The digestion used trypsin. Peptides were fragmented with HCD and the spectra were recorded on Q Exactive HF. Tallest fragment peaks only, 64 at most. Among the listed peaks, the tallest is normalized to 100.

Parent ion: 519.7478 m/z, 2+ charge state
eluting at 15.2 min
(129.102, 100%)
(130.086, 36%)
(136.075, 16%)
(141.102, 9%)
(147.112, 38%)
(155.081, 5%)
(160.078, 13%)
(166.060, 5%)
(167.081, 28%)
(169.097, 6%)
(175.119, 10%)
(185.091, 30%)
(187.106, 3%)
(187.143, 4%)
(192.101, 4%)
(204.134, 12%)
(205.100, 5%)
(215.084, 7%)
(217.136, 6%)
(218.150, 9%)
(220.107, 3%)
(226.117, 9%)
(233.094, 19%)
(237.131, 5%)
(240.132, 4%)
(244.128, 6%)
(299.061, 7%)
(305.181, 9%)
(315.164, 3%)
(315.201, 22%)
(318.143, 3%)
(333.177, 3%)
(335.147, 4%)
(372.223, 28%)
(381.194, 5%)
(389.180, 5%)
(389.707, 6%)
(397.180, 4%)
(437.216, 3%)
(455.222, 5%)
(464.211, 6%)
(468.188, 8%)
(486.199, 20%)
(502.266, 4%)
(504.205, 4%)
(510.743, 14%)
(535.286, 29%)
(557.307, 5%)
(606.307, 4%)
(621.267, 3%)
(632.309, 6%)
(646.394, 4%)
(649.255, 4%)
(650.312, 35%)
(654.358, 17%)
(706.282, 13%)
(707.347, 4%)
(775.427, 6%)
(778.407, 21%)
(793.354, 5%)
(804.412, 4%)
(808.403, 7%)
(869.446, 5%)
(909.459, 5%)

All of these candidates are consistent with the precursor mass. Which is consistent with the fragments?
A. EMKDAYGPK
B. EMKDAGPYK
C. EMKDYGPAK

Candidate C. b and y ion matches: 9 for A, 9 for B and 11 for C.

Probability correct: 0.99
Annotation:
mz,ion
129.102,y1-18
147.112,y1
130.086,y1-17
650.312,y6
535.286,y5
372.223,y4
315.201,y3
778.407,y7
486.199,b4-18
233.094,a2
136.075,imm(Y)
510.743,prec-18^2
706.282,b6-18
141.102,internal PA-28
218.150,y2
226.117,internal GPA
169.097,internal PA
389.707,y7^2
464.211,internal KDYG
244.128,internal KD
155.081,internal GP
389.180,b3
381.194,y7-17^2
455.222,y8^2
504.205,b4
318.143,internal YGP